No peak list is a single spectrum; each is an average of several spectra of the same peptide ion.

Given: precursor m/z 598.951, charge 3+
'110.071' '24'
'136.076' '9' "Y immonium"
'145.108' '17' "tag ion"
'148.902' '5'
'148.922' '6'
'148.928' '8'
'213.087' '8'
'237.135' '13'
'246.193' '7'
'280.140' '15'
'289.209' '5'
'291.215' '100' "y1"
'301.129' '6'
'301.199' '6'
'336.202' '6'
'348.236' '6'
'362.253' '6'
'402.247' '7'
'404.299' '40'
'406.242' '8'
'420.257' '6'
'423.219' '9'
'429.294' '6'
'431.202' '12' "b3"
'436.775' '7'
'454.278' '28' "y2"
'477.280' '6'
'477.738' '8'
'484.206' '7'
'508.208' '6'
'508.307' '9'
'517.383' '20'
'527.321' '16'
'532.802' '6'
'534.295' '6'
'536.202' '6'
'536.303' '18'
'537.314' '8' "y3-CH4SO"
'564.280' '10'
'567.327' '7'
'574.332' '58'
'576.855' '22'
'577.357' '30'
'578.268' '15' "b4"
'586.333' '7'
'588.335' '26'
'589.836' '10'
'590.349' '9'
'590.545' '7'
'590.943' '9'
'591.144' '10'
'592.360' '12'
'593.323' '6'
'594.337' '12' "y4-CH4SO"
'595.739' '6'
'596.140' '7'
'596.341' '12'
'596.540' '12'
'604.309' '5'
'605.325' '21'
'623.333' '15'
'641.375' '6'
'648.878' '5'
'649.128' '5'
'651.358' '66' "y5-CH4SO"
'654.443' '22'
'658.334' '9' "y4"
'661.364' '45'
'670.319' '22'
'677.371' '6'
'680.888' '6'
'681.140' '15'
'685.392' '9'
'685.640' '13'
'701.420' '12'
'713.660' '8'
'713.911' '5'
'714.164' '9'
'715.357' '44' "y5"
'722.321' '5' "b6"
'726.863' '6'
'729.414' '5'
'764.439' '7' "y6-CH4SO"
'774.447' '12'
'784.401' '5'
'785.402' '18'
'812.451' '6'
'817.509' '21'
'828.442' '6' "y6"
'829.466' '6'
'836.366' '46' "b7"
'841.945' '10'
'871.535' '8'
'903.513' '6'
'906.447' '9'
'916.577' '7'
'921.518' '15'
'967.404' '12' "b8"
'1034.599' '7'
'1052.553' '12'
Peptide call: [iTRAQ4plex]-DGNFSGNMIGGM[Oxidation]YK[iTRAQ4plex]
How sure: 0.99
Runners-up: n/a
Modified residues: an iTRAQ 4-plex tag on the N-terminus, oxidation on M12 and an iTRAQ 4-plex tag on K14 | Calculated mass: 1793.8320 Da | Intensity explained: 29% | Order taken from the database: D1-N3, S5-G6, G11-M12

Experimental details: The material is from Plasmodium falciparum. MS/MS fragmentation: HCD.